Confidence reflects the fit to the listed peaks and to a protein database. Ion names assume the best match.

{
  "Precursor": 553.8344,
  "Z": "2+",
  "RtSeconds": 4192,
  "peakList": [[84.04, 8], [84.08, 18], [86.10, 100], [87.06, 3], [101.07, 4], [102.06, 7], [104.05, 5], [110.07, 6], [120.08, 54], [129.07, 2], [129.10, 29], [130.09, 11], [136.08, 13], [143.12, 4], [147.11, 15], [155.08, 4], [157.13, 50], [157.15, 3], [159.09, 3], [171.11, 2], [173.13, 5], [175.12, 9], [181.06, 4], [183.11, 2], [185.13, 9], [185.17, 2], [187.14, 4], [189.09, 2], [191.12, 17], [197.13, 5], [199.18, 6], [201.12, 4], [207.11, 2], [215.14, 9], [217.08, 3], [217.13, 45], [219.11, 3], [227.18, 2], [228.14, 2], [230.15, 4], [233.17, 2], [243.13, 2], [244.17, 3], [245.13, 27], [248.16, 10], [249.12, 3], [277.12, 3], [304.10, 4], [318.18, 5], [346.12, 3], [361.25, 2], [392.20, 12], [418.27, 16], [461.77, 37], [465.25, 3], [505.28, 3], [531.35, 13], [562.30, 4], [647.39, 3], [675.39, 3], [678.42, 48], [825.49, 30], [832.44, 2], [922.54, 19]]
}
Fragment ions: y(1) = 147.11; y(2) = 248.16; y(3) = 361.25; y(4) = 418.27; y(5) = 531.35; y(6) = 678.42; y(7) = 825.49; y(8) = 922.54; y(8)++ = 461.77; b(2) = 185.13; y(1)-H2O = 129.10; y(1)-NH3 = 130.09; y(2)-H2O = 230.15; a(2) = 157.13; internal IG-CO = 143.12; internal IG = 171.11; internal LT-CO = 187.14; internal LT-H2O = 197.13; internal LT = 215.14; internal PF-CO = 217.13; internal PF = 245.13; internal FIG = 318.18; internal PFF = 392.20; internal FFIG = 465.25; internal IPFF = 505.28; internal PFFIG = 562.30; internal PFFIGL = 675.39; K-NH3 immonium = 84.08; L/I immonium = 86.10; F immonium = 120.08
First choice: AIPFFIGLTK (high)
Chemical formula: C56H87N11O12 | Calculated mass: 1105.6536 Da | Share of listed intensity explained: 80% | Cleavages seen: 8 of 9 | Observed mass: 1105.654 Da | Order not fixed by the main ion series: A1-I2

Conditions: Sampled organism(s): Maribacter sp. MAR_2009_72. Sample conditions: strain: MAR_2009_72 (DSM 29384); material: cells; medium: HaHa_100V with 0.3 g/L casamino acids; treatment: galactose; dose: 2 g/L; time: harvest at OD600 0.25. The digest was prepared with trypsin. Fragmentation was carried out by HCD, with Q Exactive HF as the instrument.